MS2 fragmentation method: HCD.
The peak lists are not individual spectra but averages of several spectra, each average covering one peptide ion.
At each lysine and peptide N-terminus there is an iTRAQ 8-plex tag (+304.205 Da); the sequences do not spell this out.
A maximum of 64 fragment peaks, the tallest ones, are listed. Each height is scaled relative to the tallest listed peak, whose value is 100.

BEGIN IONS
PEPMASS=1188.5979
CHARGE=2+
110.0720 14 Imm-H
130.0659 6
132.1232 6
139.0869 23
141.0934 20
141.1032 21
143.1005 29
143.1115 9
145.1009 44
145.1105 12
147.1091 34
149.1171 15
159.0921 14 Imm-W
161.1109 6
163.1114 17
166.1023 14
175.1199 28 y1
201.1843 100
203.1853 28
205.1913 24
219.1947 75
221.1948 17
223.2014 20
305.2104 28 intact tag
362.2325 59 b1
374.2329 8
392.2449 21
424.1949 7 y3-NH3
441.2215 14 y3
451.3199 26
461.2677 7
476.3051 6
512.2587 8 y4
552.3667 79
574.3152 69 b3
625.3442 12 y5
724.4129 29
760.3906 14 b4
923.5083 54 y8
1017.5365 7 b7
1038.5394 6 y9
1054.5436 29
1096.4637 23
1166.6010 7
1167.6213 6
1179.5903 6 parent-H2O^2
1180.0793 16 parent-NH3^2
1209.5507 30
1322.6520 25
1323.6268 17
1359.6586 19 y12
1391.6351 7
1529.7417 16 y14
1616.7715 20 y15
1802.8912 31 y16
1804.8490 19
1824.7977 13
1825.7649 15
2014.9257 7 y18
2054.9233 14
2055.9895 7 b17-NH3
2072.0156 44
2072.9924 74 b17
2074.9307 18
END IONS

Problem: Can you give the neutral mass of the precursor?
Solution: The m/z less the proton mass (1.00728), all multiplied by 2, is 2375.181 Da.

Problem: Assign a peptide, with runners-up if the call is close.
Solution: GPDWSGIYASDNAILAHER (secure, 99%)

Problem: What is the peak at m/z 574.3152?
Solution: Peak m/z 574.3152 -> b3: the first 3 residues (GPD), charge 1+.

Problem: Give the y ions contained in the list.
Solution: y1, y3, y4, y5, y8, y9, y12, y14, y15, y16 and y18.

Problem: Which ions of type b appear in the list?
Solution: b1, b3, b4, b7 and b17.

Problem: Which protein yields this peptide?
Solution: Asparagine synthetase B [glutamine-hydrolyzing] (asnB, P22106), residues 32 to 50.